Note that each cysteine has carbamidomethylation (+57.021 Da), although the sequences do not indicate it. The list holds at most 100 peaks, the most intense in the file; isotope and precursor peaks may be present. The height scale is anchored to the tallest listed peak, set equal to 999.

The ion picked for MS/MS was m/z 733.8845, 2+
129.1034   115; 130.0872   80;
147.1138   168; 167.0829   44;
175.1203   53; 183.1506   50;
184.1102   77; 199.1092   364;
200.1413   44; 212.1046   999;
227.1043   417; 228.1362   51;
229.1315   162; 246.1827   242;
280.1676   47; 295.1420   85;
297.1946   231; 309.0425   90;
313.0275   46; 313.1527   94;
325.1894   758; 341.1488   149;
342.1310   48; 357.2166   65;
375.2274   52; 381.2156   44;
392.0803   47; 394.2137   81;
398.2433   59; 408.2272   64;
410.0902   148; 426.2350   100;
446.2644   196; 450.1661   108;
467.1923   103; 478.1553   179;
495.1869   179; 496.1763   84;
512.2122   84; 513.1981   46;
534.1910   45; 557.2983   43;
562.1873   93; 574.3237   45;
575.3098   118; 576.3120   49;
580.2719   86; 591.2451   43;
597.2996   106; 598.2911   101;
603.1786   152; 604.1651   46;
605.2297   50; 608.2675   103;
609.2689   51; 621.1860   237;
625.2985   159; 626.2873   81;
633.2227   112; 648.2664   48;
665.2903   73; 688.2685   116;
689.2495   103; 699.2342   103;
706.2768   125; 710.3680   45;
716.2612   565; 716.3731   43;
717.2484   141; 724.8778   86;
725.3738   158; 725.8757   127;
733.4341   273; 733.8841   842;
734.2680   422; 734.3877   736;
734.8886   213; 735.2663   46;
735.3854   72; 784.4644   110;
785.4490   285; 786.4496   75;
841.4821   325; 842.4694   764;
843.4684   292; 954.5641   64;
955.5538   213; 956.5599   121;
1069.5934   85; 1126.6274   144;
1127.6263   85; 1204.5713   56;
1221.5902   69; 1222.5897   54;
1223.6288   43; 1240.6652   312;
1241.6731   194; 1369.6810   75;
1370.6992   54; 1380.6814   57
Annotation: 129.1034 y1-18 | 130.0872 y1-17 | 147.1138 y1 | 199.1092 a2 | 227.1043 b2 | 246.1827 y2 | 313.1527 a3 | 341.1488 b3 | 357.2166 y3-18 | 375.2274 y3 | 446.2644 y4 | 495.1869 b5-17 | 512.2122 b5 | 557.2983 y5-18 | 575.3098 y5 | 576.3120 y5+i | 608.2675 b6-17 | 609.2689 b6-17+i | 625.2985 b6 | 665.2903 b7-17 | 724.8778 parent-18(2+) | 725.3738 parent-17(2+) | 725.8757 parent-17(2+)+i | 733.8841 parent(2+) | 734.3877 parent(2+)+i | 734.8886 parent(2+)+2i | 735.3854 parent(2+)+3i | 785.4490 y7 | 786.4496 y7+i | 842.4694 y8 | 843.4684 y8+i | 955.5538 y9 | 956.5599 y9+i | 1069.5934 y10 | 1126.6274 y11 | 1127.6263 y11+i | 1204.5713 b12-17 | 1221.5902 b12 | 1222.5897 b12+i | 1223.6288 y12-17 | 1240.6652 y12 | 1241.6731 y12+i
Rank 1: PENGNLGPIQ(+0.98)AEVK (confidence 90%); else PENGN(+0.98)LGPIQAEVK (confidence 10%)
Positional isomers that this scan does not fully resolve.
Formula: C63H103N17O23 | Theoretical neutral mass: 1465.7413 Da | Share of listed intensity explained: 50% | Cleavages seen: 11 of 13 | Neutral mass: 1465.754 Da

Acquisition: Source organism: Homo sapiens. Fragmentation type: HCD.